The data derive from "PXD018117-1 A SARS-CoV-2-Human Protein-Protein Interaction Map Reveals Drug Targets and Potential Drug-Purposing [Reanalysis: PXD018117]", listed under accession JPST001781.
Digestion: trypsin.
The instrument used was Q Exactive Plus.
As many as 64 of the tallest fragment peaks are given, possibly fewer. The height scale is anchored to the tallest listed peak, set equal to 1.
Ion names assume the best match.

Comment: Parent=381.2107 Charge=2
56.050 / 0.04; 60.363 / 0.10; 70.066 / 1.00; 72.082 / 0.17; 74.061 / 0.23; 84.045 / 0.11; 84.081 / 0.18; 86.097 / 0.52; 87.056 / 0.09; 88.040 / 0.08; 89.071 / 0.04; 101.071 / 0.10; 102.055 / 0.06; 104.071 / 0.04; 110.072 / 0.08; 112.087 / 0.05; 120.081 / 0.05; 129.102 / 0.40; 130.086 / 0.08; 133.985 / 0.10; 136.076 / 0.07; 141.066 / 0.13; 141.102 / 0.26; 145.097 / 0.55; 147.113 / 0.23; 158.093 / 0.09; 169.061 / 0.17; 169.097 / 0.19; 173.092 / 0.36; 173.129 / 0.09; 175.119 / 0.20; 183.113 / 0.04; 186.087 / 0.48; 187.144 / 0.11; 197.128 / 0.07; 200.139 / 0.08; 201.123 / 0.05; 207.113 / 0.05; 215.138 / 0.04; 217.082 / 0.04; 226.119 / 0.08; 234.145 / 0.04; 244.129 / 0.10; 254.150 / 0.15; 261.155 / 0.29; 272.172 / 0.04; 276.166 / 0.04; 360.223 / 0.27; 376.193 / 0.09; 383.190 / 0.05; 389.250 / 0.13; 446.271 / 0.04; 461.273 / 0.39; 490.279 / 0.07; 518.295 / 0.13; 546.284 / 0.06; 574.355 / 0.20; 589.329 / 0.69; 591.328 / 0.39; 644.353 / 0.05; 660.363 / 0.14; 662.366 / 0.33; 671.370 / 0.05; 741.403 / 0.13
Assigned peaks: 175.119 is y1, 276.166 is y2, 389.250 is y3, 518.295 is y4, 589.329 is y5, 660.363 is y6, 173.092 is b2, 244.129 is b3, 158.093 is y1-NH3, 226.119 is b3-H2O, 74.061 is a1, 145.097 is a2, 84.045 is immonium E-H2O, 86.097 is immonium L/I, 102.055 is immonium E, 112.087 is immonium R-NH3
Best hit: TAAELTR
Probability correct: 50%
Also possible: TAAEITR 50%
Observed mass: 760.407 Da